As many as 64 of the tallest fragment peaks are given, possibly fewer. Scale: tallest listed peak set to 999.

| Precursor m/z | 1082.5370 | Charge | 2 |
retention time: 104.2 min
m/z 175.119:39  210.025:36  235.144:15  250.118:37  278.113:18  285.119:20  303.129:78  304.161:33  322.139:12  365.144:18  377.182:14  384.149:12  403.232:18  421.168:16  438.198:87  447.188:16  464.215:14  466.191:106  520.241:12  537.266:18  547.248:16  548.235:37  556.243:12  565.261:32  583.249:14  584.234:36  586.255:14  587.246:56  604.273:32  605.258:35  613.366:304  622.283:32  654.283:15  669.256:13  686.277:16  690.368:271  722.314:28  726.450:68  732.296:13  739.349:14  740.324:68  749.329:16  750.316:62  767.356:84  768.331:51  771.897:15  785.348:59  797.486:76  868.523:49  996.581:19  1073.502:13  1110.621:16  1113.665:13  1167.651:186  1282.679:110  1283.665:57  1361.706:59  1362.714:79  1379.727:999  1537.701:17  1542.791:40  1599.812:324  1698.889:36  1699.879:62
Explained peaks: 175.119 (y(1)), 304.161 (y(2)), 403.232 (y(3)), 613.366 (y(5)), 726.450 (y(6)), 797.486 (y(7)), 868.523 (y(8)), 996.581 (y(9)), 1110.621 (y(10)), 1167.651 (y(11)), 1282.679 (y(12)), 1379.727 (y(13)), 690.368 (y(13)^2), 1542.791 (y(14)), 771.897 (y(14)^2), 1599.812 (y(15)), 1698.889 (y(16)), 303.129 (b(3)), 466.191 (b(4)), 565.261 (b(5)), 622.283 (b(6)), 785.348 (b(7)), 1361.706 (y(13)-H2O), 285.119 (b(3)-H2O), 547.248 (b(5)-H2O), 548.235 (b(5)-NH3), 604.273 (b(6)-H2O), 605.258 (b(6)-NH3), 438.198 (a(4)), 537.266 (a(5)), 250.118 (int(NY-CO)), 278.113 (int(NY)), 365.144 (int(SNY)), 377.182 (int(NYV)), 384.149 (int(PN(deam)GN)), 464.215 (int(SNYV)), 583.249 (int(PN(deam)GNQA)), 1362.714 (y(13)-H2O iso1), 1699.879 (y(16) iso1)
ID: TSNYVGYPN(deam)GNQAALPLVER
Probability correct: 99%
Elemental formula: C95H146N26O32
Calculated mass: 2163.0596 Da
Error: -0.1 ppm
Matched intensity: 83%
Backbone bonds with an ion: 16 of 19
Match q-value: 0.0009
Neutral mass: 2163.059 Da

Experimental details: Sample: Pseudomonas aeruginosa PAO1. Experimental condition: strain: PAO1; material: cell lysate; medium: iron-starvation medium. Protease for the digest: trypsin. Instrument = Q Exactive.